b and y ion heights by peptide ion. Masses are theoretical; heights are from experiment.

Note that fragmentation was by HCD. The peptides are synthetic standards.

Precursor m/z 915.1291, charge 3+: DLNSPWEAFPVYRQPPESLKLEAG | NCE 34
147.0764 40 y2
229.1183 999 b2
276.1190 40 y3
343.1612 779 b3
389.2031 50 y4
430.1932 430 b4
472.2584 20 y9(2+)
517.2980 320 y5
520.7848 110 y10(2+)
527.2460 40 b5
584.8140 10 y11(2+)
630.3821 40 y6
662.8646 40 y12(2+)
713.3253 10 b6
717.4141 60 y7
744.3963 50 y13(2+)
793.9305 20 y14(2+)
842.4568 410 y15(2+)
846.4567 10 y8
913.4050 20 b8
915.9911 230 y16(2+)
943.5095 140 y9
951.5096 150 y17(2+)
1016.0309 160 y18(2+)
1040.5623 190 y10
1109.0706 90 y19(2+)
1157.5969 220 y20(2+)
1168.6208 60 y11
1201.1129 40 y21(2+)
1314.6765 20 y23(2+)
1324.7219 20 y12

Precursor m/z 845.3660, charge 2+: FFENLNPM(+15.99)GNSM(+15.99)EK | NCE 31
147.1128 40 y1
276.1554 30 y2
295.1441 280 b2
423.1908 50 y3
424.1867 130 b3
463.1913 120 y8(2+)
510.2228 100 y4
520.2128 30 y9(2+)
538.2296 160 b4
624.2657 30 y5
651.3137 190 b5
681.2872 180 y6
765.3566 80 b6
828.3226 70 y7
925.3754 999 y8
1039.4183 340 y9
1152.5023 60 y10
1266.5453 70 y11
1267.5413 40 b11
1395.5879 30 y12

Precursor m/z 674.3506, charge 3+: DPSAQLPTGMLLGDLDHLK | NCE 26
147.1128 30 y1
213.0870 130 b2
260.1969 30 y2
300.1190 170 b3
313.1870 40 y5(2+)
371.1561 80 b4
397.2558 70 y3
399.2112 50 y7(2+)
455.7533 190 y8(2+)
499.2147 180 b5
512.2827 130 y4
577.8156 20 y10(2+)
606.3263 30 y11(2+)
612.2988 350 b6
625.3668 100 y5
656.8501 20 y12(2+)
705.3765 939 y13(2+)
740.3937 120 y6
761.9185 370 y14(2+)
797.4152 999 y7
810.3992 10 b8
825.9478 260 y15(2+)
861.4664 190 y16(2+)
867.4207 310 b9
881.4274 10 b17(2+)
904.9824 200 y17(2+)
910.4993 549 y8
998.4612 450 b10
1023.5833 140 y9
1111.5452 240 b11
1154.6238 30 y10
1211.6453 30 y11
1312.6930 10 y12
1409.7457 110 y13

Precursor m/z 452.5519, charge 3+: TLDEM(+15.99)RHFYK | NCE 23
147.1128 20 y1
215.1390 80 b2
310.1761 20 y2
449.2236 30 y6(2+)
513.7449 60 y7(2+)
571.2584 999 y8(2+)
605.2715 10 b9(2+)
627.8004 260 y9(2+)

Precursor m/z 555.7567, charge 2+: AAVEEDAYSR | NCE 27
143.0815 330 b2
175.1190 40 y1
242.1499 350 b3
262.1510 130 y2
371.1925 110 b4
425.2143 160 y3
435.1854 40 y7(2+)
484.7196 390 y8(2+)
496.2514 220 y4
500.2351 30 b5
520.2382 40 y9(2+)
611.2784 390 y5
615.2620 20 b6
686.2991 10 b7
740.3210 779 y6
869.3635 999 y7
968.4319 270 y8
1039.4691 20 y9

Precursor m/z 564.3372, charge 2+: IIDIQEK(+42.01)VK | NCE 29
147.1128 30 y1
227.1754 190 b2
246.1812 20 y2
342.2024 170 b3
393.7396 10 y6(2+)
416.2867 50 y3
507.7951 20 y8(2+)
545.3293 80 y4
673.3879 160 y5
786.4720 150 y6
901.4989 999 y7
1014.5830 150 y8

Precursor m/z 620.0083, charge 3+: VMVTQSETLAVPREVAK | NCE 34
147.1128 220 y1
218.1499 120 y2
231.1162 999 b2
317.2183 50 y3
330.1846 120 b3
350.2110 20 y6(2+)
399.7452 20 y7(2+)
431.2323 50 b4
435.2638 40 y8(2+)
491.8058 60 y9(2+)
542.3297 80 y10(2+)
559.2908 20 b5
602.3621 30 y5
606.8510 60 y11(2+)
646.3229 20 b6
650.3670 260 y12(2+)
699.4148 969 y6
706.8820 50 b13(2+)
714.3963 170 y13(2+)
764.9201 430 y14(2+)
798.4832 430 y7
814.4543 240 y15(2+)
856.4560 30 b16(2+)
869.5203 649 y8
879.9745 60 y16(2+)
982.6044 280 y9
1083.6521 350 y10
1212.6947 140 y11
1299.7267 290 y12